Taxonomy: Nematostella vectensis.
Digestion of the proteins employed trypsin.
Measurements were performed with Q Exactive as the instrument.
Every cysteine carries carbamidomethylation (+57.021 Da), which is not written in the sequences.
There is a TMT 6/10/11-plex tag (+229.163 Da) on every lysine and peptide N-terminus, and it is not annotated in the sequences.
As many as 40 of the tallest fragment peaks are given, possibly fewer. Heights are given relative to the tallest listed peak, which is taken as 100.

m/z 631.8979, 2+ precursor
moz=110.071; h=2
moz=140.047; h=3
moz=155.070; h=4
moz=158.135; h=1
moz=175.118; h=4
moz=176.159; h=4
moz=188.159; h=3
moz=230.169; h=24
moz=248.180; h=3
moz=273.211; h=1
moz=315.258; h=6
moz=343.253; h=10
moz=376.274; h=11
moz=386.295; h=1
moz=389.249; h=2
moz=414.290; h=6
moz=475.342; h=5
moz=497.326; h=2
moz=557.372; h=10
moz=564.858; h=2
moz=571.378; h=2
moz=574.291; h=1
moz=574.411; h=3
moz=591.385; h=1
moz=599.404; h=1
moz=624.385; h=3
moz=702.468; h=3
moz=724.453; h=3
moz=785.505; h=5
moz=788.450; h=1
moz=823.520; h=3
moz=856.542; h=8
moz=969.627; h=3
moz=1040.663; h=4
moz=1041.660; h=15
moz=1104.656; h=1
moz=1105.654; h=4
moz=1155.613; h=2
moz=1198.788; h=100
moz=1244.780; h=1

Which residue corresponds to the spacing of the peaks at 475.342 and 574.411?
They sit 99.069 apart, and that matches valine (V) (residue mass 99.068).

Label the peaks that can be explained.
y1 +K = 376.27, y2 +V = 475.34, y3 +V = 574.41, y4 +Q = 702.47, b1 +L = 343.25, b2 +A = 414.29, b5 +M[Oxidation]QV = 788.45, y5-CH4SO = 785.51, y6-CH4SO = 856.54, b3-CH4SO = 497.33, b5-CH4SO = 724.45, b6-CH4SO = 823.52, a1 = 315.26, a2 = 386.30, tag ion = 230.17

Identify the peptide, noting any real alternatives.
#1 LAM[Oxidation]QVVK (confidence 0.99)

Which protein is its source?
Tudor domain-containing protein (NEMVEDRAFT_v1g246510, A7SP53), residues 148 to 154.

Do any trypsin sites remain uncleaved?
It has none.

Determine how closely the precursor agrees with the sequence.
The error is -1.7 ppm relative to the theoretical m/z of 631.8990.